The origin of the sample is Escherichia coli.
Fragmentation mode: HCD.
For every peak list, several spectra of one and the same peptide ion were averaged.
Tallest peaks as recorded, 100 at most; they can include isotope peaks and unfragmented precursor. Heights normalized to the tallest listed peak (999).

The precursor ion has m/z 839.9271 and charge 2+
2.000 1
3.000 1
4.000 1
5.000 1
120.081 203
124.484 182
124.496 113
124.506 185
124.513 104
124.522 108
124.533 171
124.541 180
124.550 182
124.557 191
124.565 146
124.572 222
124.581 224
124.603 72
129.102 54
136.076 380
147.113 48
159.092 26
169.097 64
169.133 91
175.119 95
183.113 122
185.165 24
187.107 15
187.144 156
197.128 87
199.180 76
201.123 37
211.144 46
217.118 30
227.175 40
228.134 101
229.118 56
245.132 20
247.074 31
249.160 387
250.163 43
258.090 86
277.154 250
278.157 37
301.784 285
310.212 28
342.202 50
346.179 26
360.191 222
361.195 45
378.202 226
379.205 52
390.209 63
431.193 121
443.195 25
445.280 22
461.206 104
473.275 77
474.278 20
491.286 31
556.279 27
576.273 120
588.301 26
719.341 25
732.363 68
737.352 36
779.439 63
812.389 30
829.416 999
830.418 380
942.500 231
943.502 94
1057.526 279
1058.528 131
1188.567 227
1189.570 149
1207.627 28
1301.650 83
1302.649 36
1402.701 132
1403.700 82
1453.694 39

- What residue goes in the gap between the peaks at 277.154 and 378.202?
  A difference of 101.048 is observed; it matches threonine (T), residue mass 101.048.

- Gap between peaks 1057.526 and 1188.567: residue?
  Subtraction gives 131.041, which matches the residue mass of methionine (M) (131.040).

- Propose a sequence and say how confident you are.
  YITLMDLPGVGESGAR
Confidence in the match: 0.99
Next best: none

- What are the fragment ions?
  * 136.076 = imm. Y
* 175.119 = y1
* 201.123 = int(DL-CO)
* 211.144 = int(LP)
* 229.118 = int(DL)
* 245.132 = int(LM)
* 247.074 = int(MD)
* 249.160 = a2
* 250.163 = a2 M+1
* 277.154 = b2
* 278.157 = b2 M+1
* 346.179 = int(TLM)
* 360.191 = b3-H2O
* 361.195 = b3-H2O M+1
* 378.202 = b3
* 379.205 = b3 M+1
* 390.209 = y4
* 461.206 = int(TLMD)
* 473.275 = b4-H2O
* 474.278 = b4-H2O M+1
* 491.286 = b4
* 576.273 = y6
* 719.341 = b6-H2O
* 732.363 = y8
* 737.352 = b6
* 812.389 = y9-NH3
* 829.416 = y9
* 830.418 = y9 M+1
* 942.500 = y10
* 943.502 = y10 M+1
* 1057.526 = y11
* 1058.528 = y11 M+1
* 1188.567 = y12
* 1189.570 = y12 M+1
* 1301.650 = y13
* 1302.649 = y13 M+1
* 1402.701 = y14
* 1403.700 = y14 M+1

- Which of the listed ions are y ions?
  y1, y4, y6, y8, y9, y10, y11, y12, y13 and y14.

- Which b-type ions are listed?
  b2, b3, b4 and b6.

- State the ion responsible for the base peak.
  Peak at m/z 829.416, assigned y9: the last 9 residues (PGVGESGAR), charge 1+.